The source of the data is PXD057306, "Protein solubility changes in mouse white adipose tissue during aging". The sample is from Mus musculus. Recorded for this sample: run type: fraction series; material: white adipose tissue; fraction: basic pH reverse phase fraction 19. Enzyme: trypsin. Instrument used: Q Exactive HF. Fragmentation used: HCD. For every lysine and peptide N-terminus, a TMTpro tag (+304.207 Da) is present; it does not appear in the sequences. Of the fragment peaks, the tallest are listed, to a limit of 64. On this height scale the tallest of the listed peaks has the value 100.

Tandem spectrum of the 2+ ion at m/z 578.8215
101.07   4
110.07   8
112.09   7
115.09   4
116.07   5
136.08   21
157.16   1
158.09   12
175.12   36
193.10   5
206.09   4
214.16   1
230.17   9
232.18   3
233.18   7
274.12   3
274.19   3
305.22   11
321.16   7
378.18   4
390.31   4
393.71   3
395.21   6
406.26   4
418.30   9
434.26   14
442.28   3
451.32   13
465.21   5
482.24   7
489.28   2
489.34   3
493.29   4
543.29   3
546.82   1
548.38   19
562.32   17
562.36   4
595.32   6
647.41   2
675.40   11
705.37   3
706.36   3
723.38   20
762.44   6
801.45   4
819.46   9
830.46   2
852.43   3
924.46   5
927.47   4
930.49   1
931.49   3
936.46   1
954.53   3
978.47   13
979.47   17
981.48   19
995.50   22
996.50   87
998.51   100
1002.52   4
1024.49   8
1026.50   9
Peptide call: EQLSGYR - 0.99
Mods: only the fixed ones; Molecular formula: C44[13C]7H82N12[15N]2O16; Monoisotopic mass: 1155.6209 Da; Matched intensity: 34%; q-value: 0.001; Protein match: Ciliary rootlet coiled-coil protein 2 (Crocc2, F6XLV1); Protein positions: 459-465
Annotated peaks:
175.12	y(1)
395.21	y(3)
482.24	y(4)
595.32	y(5)
723.38	y(6)
434.26	b(1)
562.32	b(2)
675.40	b(3)
762.44	b(4)
819.46	b(5)
158.09	y(1)-NH3
321.16	y(2)-NH3
378.18	y(3)-NH3
465.21	y(4)-NH3
705.37	y(6)-H2O
706.36	y(6)-NH3
801.45	b(5)-H2O
406.26	a(1)
647.41	a(3)
101.07	Imm-Q
112.09	Imm-R-NH3
136.08	Imm-Y
305.22	cleaved tag